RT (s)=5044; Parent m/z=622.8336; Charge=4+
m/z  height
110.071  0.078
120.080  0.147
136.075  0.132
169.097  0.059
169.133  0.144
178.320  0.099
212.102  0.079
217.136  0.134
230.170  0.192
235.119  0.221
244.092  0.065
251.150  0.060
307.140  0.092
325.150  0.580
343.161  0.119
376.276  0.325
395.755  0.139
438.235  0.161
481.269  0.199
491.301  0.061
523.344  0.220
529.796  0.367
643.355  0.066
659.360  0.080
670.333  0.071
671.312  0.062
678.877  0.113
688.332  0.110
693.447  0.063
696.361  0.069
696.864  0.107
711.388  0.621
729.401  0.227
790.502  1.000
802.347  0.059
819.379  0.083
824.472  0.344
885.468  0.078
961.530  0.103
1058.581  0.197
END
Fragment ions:
110.071 → imm. H
136.075 → imm. Y
212.102 → internal-NP
217.136 → a2
230.170 → tag ion
235.119 → internal-PH
244.092 → internal-NE
251.150 → internal-HI
376.276 → y1
481.269 → y6^2
491.301 → y2
529.796 → y7^2
643.355 → y9^2
671.312 → b6-NH3
678.877 → y10^2
688.332 → b6
711.388 → y4
729.401 → y11^2
802.347 → b7-NH3
819.379 → b7
824.472 → y5
961.530 → y6
1058.581 → y7
Match: LMNESLMLVTALNPHIGYDK[TMT6plex]
Est. probability: 99%
Modifications: a TMT 6/10/11-plex tag on K20
Monoisotopic mass: 2487.3068 Da
Backbone bonds with an ion: 11 of 19
Taxon: Homo sapiens
Neutral mass: 2487.305 Da

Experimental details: This one is from Homo sapiens. Experimental condition: material: cultured cells. Proteins were proteolysed with trypsin. Instrument = Orbitrap Fusion Lumos; fragmentation = HCD.